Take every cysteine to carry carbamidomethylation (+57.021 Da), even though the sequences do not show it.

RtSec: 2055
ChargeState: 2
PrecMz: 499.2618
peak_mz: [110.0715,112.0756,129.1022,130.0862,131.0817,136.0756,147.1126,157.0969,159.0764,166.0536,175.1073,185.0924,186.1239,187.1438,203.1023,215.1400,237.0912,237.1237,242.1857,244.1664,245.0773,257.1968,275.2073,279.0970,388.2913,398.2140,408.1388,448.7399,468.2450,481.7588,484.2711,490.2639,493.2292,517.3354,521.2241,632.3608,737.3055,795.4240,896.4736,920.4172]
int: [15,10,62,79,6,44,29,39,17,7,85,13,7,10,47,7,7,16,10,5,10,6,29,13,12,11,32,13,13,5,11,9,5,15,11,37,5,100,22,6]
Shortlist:
#1 TTYDEIKK [99%]
Modifications: none
Elemental formula: C44H72N10O16
Calculated monoisotopic mass: 996.5128 Da
Error: -3.7 ppm
Intensity explained: 77%
Backbone bonds with an ion: 7 of 7
Peptide ends: one end was not made by the enzyme
Assignments:
m/z 147.1126: y1
m/z 275.2073: y2
m/z 388.2913: y3
m/z 517.3354: y4
m/z 632.3608: y5
m/z 795.4240: y6
m/z 398.2140: y6++
m/z 896.4736: y7
m/z 448.7399: y7++
m/z 203.1023: b2
m/z 129.1022: y1-H2O
m/z 130.0862: y1-NH3
m/z 257.1968: y2-H2O
m/z 185.0924: b2-H2O
m/z 175.1073: a2
m/z 242.1857: int IK
m/z 245.0773: int DE
m/z 279.0970: int YD
m/z 408.1388: int YDE
m/z 521.2241: int YDEI
m/z 136.0756: immonium Y

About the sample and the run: Digestion of the proteins employed trypsin. Dissociation method: HCD.